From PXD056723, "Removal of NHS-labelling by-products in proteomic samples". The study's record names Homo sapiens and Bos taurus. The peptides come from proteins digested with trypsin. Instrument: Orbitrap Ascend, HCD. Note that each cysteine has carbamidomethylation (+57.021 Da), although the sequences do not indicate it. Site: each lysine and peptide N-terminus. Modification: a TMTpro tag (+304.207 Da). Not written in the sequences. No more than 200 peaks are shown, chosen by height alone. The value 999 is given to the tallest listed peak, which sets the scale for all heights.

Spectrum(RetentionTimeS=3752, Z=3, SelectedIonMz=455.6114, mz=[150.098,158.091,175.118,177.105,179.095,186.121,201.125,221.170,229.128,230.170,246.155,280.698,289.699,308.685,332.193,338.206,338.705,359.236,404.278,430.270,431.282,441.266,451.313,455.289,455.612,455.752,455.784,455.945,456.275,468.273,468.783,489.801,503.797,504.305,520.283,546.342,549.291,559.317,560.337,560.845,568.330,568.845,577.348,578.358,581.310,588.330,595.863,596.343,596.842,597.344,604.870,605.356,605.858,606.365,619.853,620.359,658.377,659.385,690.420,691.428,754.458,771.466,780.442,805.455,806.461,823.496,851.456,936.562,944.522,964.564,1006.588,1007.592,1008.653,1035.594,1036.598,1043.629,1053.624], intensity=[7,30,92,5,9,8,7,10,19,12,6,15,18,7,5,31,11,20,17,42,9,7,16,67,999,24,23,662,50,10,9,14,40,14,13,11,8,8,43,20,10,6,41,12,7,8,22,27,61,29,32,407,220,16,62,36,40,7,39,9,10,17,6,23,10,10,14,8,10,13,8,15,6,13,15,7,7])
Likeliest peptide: VRDLFALAR
Match probability: 0.99
Alternative assignments: nothing close
PTMs: only the fixed ones
Chemical formula: C56[13C]7H106N16[15N]2O15
Monoisotopic mass: 1363.8261 Da
Interpreted peaks:
175.118: y1 +R
246.155: y2 +A
359.236: y3 +L
430.270: y4 +A
577.348: y5 +F
690.420: y6 +L
805.455: y7 +D
404.278: b1 +V
280.698: b2²⁺ +R
338.206: b3²⁺ +D
468.273: b5²⁺ +LF
1006.588: b6 +A
503.797: b6²⁺
560.337: b7²⁺ +L
595.863: b8²⁺ +A
158.091: y1-NH3
229.128: y2-NH3
944.522: y8-NH3
658.377: b3-NH3
771.466: b4-NH3
455.612: p³⁺
332.193: int(LFA)
338.705: b3²⁺ 13C
455.945: p³⁺ 13C
456.275: p³⁺ 13C2
659.385: b3-NH3 13C
691.428: y6 13C
806.461: y7 13C